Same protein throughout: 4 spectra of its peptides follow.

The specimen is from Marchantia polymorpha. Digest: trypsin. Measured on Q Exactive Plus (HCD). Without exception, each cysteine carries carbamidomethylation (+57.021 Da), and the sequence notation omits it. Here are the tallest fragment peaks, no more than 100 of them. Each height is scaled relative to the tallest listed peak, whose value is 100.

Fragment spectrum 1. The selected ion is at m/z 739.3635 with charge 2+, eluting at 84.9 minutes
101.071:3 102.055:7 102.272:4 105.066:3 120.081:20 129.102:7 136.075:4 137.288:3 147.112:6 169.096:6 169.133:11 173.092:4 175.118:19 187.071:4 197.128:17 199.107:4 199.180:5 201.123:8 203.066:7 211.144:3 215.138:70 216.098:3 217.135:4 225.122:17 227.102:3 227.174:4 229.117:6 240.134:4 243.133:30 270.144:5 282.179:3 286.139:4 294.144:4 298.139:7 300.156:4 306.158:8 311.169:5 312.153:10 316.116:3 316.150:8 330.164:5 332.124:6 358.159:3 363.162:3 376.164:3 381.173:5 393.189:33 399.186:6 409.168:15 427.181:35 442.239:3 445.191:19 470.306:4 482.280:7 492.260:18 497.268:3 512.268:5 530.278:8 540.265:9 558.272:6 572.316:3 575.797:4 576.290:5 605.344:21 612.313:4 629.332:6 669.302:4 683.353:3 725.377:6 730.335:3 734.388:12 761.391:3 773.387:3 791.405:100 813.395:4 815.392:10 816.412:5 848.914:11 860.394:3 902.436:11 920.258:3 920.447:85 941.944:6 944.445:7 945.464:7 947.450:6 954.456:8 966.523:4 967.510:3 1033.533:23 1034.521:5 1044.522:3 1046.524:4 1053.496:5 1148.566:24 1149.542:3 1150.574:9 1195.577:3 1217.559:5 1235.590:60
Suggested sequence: ELSDLEGELVSMR
Assignment confidence: almost certain
Assignments: 102.055 [a1+] | 175.118 [y1+] | 187.071 [int(EG)] | 201.123 [int(LS)] | 203.066 [int(SD)] | 215.138 [a2+] | 225.122 [b2-H2O+] | 229.117 [int(DL)] | 243.133 [b2+] | 298.139 [int(LSD-H2O)] | 300.156 [int(LEG)] | 306.158 [y2+] | 312.153 [b3-H2O+] | 316.150 [int(LSD)] | 330.164 [b3+] | 358.159 [int(DLE)] | 376.164 [y3-NH3+] | 393.189 [y3+] | 427.181 [b4-H2O+] | 445.191 [b4+] | 492.260 [y4+] | 530.278 [a5+] | 540.265 [b5-H2O+] | 558.272 [b5+] | 605.344 [y5+] | 669.302 [b6-H2O+] | 734.388 [y6+] | 773.387 [y7-H2O+] | 791.405 [y7+] | 902.436 [y8-H2O+] | 920.447 [y8+] | 1033.533 [y9+] | 1148.566 [y10+] | 1235.590 [y11+]
Further peaks fit a co-eluting peptide: IMPEAVSSIEIVEGEGGPGSVR, 3+, precursor 738.38. Ions: 572.316 [y6+] | 629.332 [y7+] | 815.392 [b8+] | 944.445 [y10+]

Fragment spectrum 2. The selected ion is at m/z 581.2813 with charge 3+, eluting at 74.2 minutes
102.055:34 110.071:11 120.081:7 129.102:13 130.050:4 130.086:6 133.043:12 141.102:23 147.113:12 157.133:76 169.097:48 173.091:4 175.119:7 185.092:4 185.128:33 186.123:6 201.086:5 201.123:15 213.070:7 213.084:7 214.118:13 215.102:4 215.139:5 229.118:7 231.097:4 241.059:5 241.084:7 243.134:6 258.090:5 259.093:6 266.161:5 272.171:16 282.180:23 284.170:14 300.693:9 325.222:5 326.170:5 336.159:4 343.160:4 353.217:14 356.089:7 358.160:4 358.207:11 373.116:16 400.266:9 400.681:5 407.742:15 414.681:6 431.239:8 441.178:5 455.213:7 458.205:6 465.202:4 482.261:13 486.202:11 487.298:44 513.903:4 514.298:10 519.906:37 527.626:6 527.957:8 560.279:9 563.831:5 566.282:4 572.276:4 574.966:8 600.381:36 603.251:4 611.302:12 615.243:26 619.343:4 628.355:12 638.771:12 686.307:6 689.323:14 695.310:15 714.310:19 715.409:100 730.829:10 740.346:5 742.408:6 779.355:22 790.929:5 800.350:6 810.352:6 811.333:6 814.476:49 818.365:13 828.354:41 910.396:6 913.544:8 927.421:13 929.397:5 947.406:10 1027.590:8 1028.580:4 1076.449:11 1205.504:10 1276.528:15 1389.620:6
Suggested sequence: ALPALAEEEEEEFHK
Assignment confidence: almost certain
Assignments: 102.055 [Imm-E] | 110.071 [Imm-H] | 120.081 [Imm-F] | 129.102 [y1-H2O+] | 130.086 [y1-NH3+] | 147.113 [y1+] | 157.133 [a2+] | 185.128 [b2+] | 266.161 [y2-H2O+] | 282.180 [b3+] | 284.170 [y2+] | 325.222 [a4+] | 336.159 [y5-H2O++] | 353.217 [b4+] | 400.681 [y6-H2O++] | 431.239 [y3+] | 465.202 [y7-H2O++] | 482.261 [int(PALAE)] | 519.906 [y13+++] | 560.279 [y4+] | 603.251 [y9++] | 611.302 [int(PALAEE)] | 638.771 [y10++] | 686.307 [y11-H2O++] | 689.323 [y5+] | 695.310 [y11++] | 730.829 [y12++] | 779.355 [y13++] | 800.350 [y6-H2O+] | 818.365 [y6+] | 929.397 [y7-H2O+] | 947.406 [y7+] | 1076.449 [y8+] | 1205.504 [y9+] | 1276.528 [y10+] | 1389.620 [y11+]
Further peaks fit a co-eluting peptide: CPDIEVNVVDISKPR, 3+, precursor 580.97. Ions: 175.119 [y1+] | 258.090 [b2+] | 272.171 [y2+] | 373.116 [b3+] | 400.266 [y3+] | 486.202 [b4+] | 487.298 [y4+] | 600.381 [y5+] | 615.243 [b5+] | 714.310 [b6+] | 715.409 [y6+] | 814.476 [y7+] | 828.354 [b7+] | 913.544 [y8+] | 927.421 [b8+] | 1027.590 [y9+]

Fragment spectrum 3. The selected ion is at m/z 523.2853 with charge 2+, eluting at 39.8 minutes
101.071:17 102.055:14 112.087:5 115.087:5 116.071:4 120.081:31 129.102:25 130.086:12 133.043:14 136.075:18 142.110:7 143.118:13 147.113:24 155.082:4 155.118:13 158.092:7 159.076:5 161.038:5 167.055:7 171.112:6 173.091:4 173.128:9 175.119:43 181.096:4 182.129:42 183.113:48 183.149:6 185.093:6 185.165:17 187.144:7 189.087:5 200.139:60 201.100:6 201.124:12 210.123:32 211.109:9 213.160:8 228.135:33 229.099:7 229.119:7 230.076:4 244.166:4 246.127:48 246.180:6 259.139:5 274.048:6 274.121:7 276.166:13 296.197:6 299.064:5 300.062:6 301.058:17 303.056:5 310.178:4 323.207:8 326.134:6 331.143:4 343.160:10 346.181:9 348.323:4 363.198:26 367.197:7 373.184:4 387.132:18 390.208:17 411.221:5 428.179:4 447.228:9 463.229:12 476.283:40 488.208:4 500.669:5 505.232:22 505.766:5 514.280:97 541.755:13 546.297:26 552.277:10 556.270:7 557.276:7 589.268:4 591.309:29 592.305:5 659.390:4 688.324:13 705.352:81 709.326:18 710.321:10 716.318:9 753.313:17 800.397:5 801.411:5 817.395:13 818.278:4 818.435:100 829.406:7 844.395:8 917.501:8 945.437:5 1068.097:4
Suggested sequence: QVINDLSTR
Assignment confidence: almost certain
Assignments: 101.071 [a1+] | 112.087 [Imm-R-NH3] | 158.092 [y1-NH3+] | 173.128 [int(LS-CO)] | 175.119 [y1+] | 183.113 [int(LS-H2O)] | 185.165 [int(VI-CO)] | 189.087 [int(ST)] | 200.139 [a2+] | 201.124 [int(LS)] | 210.123 [b2-H2O+] | 211.109 [b2-NH3+] | 213.160 [int(VI)] | 228.135 [b2+] | 229.119 [int(DL)] | 230.076 [int(ND)] | 259.139 [y2-NH3+] | 276.166 [y2+] | 323.207 [b3-H2O+] | 343.160 [int(IND)] | 363.198 [y3+] | 476.283 [y4+] | 514.280 [p-H2O++] | 552.277 [b5-H2O+] | 591.309 [y5+] | 688.324 [y6-NH3+] | 705.352 [y6+] | 801.411 [y7-NH3+] | 818.435 [y7+] | 917.501 [y8+]

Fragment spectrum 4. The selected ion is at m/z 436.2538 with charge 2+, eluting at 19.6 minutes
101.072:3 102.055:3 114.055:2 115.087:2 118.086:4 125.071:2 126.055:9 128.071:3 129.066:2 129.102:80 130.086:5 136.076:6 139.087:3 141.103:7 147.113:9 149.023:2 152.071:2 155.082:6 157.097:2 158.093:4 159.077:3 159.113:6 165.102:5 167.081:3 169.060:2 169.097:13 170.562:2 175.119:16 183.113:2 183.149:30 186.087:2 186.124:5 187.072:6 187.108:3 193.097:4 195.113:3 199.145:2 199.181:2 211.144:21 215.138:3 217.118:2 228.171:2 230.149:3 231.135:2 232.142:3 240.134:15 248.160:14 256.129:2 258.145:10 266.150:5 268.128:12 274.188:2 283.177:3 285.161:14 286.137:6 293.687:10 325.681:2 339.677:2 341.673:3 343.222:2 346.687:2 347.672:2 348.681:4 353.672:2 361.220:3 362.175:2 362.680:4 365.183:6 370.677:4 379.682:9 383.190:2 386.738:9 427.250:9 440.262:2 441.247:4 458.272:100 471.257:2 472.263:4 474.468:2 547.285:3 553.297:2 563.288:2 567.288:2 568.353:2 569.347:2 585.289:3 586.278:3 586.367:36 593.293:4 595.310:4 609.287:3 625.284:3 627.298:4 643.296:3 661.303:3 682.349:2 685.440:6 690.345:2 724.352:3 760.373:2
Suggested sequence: (ac)-GSVKPSVR
Assignment confidence: almost certain
Assignments: 158.093 [y1-NH3+] | 159.077 [a2+] | 169.060 [b2-H2O+] | 175.119 [y1+] | 187.072 [b2+] | 258.145 [a3+] | 268.128 [b3-H2O+] | 274.188 [y2+] | 286.137 [b3+] | 293.687 [y5++] | 343.222 [y6++] | 361.220 [y3+] | 386.738 [y7++] | 427.250 [p-H2O++] | 440.262 [y4-H2O+] | 441.247 [y4-NH3+] | 458.272 [y4+] | 568.353 [y5-H2O+] | 569.347 [y5-NH3+] | 586.367 [y5+] | 685.440 [y6+]

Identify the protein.
Exocyst component Exo84 C-terminal domain-containing protein (AXG93_2997s1250, A0A176VRM7).

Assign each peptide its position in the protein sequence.
GSVKPSVR (2-9), ELSDLEGELVSMR (94-106), ALPALAEEEEEEFHK (476-490), QVINDLSTR (711-719).

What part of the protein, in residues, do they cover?
Coverage 6% (45/784 residues).